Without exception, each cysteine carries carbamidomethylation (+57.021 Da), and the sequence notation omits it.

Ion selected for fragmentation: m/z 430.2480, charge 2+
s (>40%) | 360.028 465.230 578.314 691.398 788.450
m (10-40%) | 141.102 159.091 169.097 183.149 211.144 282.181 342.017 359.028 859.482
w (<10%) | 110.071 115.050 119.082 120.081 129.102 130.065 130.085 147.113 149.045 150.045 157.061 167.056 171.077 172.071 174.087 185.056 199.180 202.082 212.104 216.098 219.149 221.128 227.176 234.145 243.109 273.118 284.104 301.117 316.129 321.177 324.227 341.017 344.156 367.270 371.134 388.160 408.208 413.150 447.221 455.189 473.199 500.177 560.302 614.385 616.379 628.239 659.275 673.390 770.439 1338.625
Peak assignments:
m/z 147.113: y1 +K
m/z 234.145: y2 +S
m/z 321.177: y3 +S
m/z 408.208: y4 +S
m/z 465.230: y5 +G
m/z 578.314: y6 +L
m/z 691.398: y7 +L
m/z 788.450: y8 +P
m/z 169.097: b2 +AP
m/z 282.181: b3 +L
m/z 129.102: y1-18
m/z 130.085: y1-17
m/z 447.221: y5-18
m/z 560.302: y6-18
m/z 673.390: y7-18
m/z 770.439: y8-18
m/z 141.102: a2
m/z 859.482: prec
m/z 183.149: PL-28 internal
m/z 199.180: LL-28 internal
m/z 211.144: PL internal
m/z 227.176: LL internal
m/z 324.227: PLL internal
Proposed sequence: APLLGSSSK
Confidence: near certain, 99%
Competing matches: none
Molecular formula: C37H66N10O13
Theoretical neutral mass: 858.4811 Da
Bond coverage: 8 of 8
Source protein: Ubiquitin carboxyl-terminal hydrolase 20 (USP20, Q9Y2K6)
Measured neutral mass: 858.481 Da
Order taken from the database: none

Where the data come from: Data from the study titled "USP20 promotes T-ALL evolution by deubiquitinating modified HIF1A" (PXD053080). Sample species: Homo sapiens. Proteolytic enzyme: trypsin. The mass spectrometer was Orbitrap Exploris 480. Fragment peaks have been charge-reduced to 1+ wherever their charge could be determined.